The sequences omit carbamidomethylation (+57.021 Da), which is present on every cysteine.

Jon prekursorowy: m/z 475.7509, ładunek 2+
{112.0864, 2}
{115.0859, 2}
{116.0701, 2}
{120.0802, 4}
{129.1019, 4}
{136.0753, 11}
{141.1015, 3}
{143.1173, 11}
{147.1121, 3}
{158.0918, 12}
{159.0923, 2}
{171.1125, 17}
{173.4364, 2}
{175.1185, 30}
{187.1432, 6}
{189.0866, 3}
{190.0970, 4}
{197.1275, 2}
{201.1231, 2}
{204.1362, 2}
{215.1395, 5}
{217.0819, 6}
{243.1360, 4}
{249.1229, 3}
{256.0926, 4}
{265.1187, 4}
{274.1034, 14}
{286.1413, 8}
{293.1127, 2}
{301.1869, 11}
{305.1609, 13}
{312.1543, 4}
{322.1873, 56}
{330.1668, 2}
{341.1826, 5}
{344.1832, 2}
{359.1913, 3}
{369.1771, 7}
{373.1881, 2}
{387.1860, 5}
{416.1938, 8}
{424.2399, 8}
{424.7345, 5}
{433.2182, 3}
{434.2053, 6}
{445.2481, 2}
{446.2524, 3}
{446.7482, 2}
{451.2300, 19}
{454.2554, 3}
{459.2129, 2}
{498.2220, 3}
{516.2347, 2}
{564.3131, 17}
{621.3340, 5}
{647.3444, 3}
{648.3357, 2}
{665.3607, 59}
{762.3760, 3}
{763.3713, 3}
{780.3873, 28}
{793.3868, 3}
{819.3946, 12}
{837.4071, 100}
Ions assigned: y1 +R 175.1185; y2 +F 322.1873; y3 +E 451.2300; y4 +I 564.3131; y5 +T 665.3607; y6 +D 780.3873; y7 +G 837.4071; b2 +IG 171.1125; b3 +D 286.1413; b4 +T 387.1860; y1-17 158.0918; y2-17 305.1609; y3-18 433.2182; y3-17 434.2053; y5-18 647.3444; y5-17 648.3357; y6-18 762.3760; y7-18 819.3946; b4-18 369.1771; a2 143.1173; a4 359.1913; internal TI-28 187.1432; internal DT-28 189.0866; internal TI-18 197.1275; internal TI 215.1395; internal DT 217.0819; internal IE 243.1360; internal GDT-18 256.0926; internal GDT 274.1034; internal DTI-18 312.1543; internal DTI 330.1668; internal TIE 344.1832; imm(R-17) 112.0864; imm(F) 120.0802
Best hit: IGDTIEFR [near certain, 99%]
PTMs: none | Error: +0.4 ppm | Backbone bonds with an ion: 7 of 7 | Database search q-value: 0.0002 | Organism: Mus musculus | Residues whose order the peaks leave open: none

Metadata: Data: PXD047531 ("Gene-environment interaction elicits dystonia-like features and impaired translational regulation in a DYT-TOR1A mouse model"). The sample derives from Mus musculus. The study tests whether a peripheral nerve crush injury triggers dystonia-like movement in mice carrying the DYT-TOR1A knock-in mutation, compared with wild-type mice. Cortex, striatum and cerebellum from injured and naive animals were profiled by proteomics as part of a multi-omic analysis. The sample: material: cerebral cortex; treatment: naive (no nerve injury); fraction: 5. Protease used: trypsin. Instrument: Orbitrap Fusion (fragmentation by HCD).